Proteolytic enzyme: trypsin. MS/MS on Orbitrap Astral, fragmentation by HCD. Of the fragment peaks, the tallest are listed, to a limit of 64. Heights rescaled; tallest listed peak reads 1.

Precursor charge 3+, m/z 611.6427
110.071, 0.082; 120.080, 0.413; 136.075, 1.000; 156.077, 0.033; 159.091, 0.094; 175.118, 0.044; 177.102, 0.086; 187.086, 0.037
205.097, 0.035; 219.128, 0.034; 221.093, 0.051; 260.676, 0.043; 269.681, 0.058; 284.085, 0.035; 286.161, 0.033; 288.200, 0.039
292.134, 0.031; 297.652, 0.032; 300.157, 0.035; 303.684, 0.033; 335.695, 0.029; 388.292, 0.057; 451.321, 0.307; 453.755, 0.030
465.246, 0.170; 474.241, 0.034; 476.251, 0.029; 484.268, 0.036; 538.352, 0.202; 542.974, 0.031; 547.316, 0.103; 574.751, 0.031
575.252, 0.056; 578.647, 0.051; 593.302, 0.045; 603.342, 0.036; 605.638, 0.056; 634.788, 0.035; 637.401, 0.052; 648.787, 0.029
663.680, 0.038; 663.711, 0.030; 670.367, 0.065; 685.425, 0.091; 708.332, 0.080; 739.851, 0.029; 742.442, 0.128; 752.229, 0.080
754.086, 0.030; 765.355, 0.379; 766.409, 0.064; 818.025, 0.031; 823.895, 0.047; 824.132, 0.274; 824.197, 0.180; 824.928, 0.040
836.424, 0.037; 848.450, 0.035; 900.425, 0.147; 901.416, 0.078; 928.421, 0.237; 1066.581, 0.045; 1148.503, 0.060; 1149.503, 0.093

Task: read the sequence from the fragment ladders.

The precursor appears at m/z 611.6427 with charge 3+; its neutral mass is 1831.906 Da.

Here is the y series, read from the C-terminus and starting from water plus a proton (19.018):
y1 451.321: +432.303 = K(+304.21)
y2 538.352: +87.031 = S
y3 685.425: +147.073 = F
y4 742.442: +57.017 = G
Interval from the last y ion to the full peptide (MH+): 1090.47 = residues not identified by this step

From a start of one proton (1.007), the b ions read from the N-terminal end:
b1 465.246: +464.239 = C(+57.02) with the terminal +304.21
b2 593.302: +128.056 = Q
b3 708.332: +115.030 = D
b4 765.355: +57.023 = G
b5 928.421: +163.066 = Y
b7 1148.503: +220.082 = possibly G + Y
Spacing between the final b ion and MH+ minus water: 666.40 = residues not identified by this step

Between the cleavages of b 928.421 and y 742.442, by the precursor mass: 163.06 = Y

The peptide (tmtpro)-C(cam)QDGYYGFSK(tmtpro) is the match, with a theoretical mass of 1831.906 Da.

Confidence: confident, 99%
Annotated peaks: [(120.080, "imm. F"), (136.075, "imm. Y"), (177.102, "internal GF-CO"), (205.097, "internal GF"), (221.093, "internal GY"), (260.676, "y2-H2O^2+"), (269.681, "y2^2+"), (451.321, "y1"), (465.246, "b1"), (538.352, "y2"), (593.302, "b2"), (605.638, "prec-H2O^3+"), (685.425, "y3"), (708.332, "b3"), (742.442, "y4"), (765.355, "b4"), (900.425, "a5"), (928.421, "b5"), (1148.503, "b7")]